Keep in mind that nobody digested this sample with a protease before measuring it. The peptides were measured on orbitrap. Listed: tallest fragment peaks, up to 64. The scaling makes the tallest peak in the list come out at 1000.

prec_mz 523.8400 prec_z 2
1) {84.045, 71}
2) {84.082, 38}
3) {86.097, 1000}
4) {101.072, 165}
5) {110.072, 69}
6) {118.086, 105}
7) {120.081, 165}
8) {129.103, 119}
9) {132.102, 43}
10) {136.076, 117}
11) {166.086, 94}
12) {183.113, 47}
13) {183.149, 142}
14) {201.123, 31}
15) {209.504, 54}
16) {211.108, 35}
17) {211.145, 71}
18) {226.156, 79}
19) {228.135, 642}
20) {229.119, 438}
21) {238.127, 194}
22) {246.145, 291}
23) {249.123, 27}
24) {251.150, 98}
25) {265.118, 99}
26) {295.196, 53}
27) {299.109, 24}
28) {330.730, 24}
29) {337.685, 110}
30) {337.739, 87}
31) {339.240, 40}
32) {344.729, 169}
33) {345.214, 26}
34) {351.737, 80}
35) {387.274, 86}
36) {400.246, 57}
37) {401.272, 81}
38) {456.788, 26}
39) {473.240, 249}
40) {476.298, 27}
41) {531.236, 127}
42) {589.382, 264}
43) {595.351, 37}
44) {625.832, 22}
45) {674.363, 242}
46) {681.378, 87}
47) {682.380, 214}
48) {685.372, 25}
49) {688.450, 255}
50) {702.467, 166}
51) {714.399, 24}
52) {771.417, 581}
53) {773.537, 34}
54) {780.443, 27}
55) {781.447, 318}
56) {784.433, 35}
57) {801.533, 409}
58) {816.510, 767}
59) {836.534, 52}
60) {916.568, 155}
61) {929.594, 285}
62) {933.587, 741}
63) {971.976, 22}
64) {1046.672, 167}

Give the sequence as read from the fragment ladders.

The uncharged mass of the precursor at m/z 523.8400 (2+) is 1045.665 Da.

y-ion ladder, read starting at the C-terminus, from H2O plus a proton (19.018):
y1 118.086: +99.068 = V
y2 246.145: +128.059 = Q
y3 345.214: +99.069 = V
y5 595.351: +250.137 = possibly H + L/I (order not shown)
y7 836.534: +241.183 = possibly K + L/I (order not shown)
y8 933.587: +97.053 = P
What is left from the last y ion to MH+: 113.09 = L/I

Beginning at a proton (1.007), read the b ions from the N-terminus:
b2 211.145: +210.138 = possibly L/I + P (order not shown)
b3 339.240: +128.095 = K
b5 589.382: +250.142 = possibly H + L/I (order not shown)
b6 702.467: +113.085 = L/I
b7 801.533: +99.066 = V
b8 929.594: +128.061 = Q
End of the b ladder to MH+ - H2O: 99.07 = V

Joining the ladders at b 339.240 and y 595.351: 113.09 = L/I
Joining the ladders at b 589.382 and y 595.351: 137.05 = H

The spectrum is assigned to LPKLHIVQV, calculated mass 1045.665 Da. The mass differences alone cannot distinguish L from I.

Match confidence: very strong, 99%
Ion assignments:
* 84.045 = immonium Q-NH3
* 84.082 = immonium K-NH3
* 86.097 = immonium L/I
* 101.072 = immonium Q
* 110.072 = immonium H
* 118.086 = y1
* 183.149 = a2
* 211.145 = b2
* 226.156 = int. PK
* 228.135 = y2-H2O
* 229.119 = y2-NH3
* 246.145 = y2
* 251.150 = int. LH
* 295.196 = b5²⁺
* 339.240 = b3
* 345.214 = y3
* 351.737 = b6²⁺
* 401.272 = b7²⁺
* 456.788 = b8-NH3²⁺
* 476.298 = int. PKLH
* 589.382 = b5
* 595.351 = y5
* 688.450 = int. PKLHIV
* 702.467 = b6
* 773.537 = a7
* 801.533 = b7
* 836.534 = y7
* 916.568 = y8-NH3
* 929.594 = b8
* 933.587 = y8
* 1046.672 = prec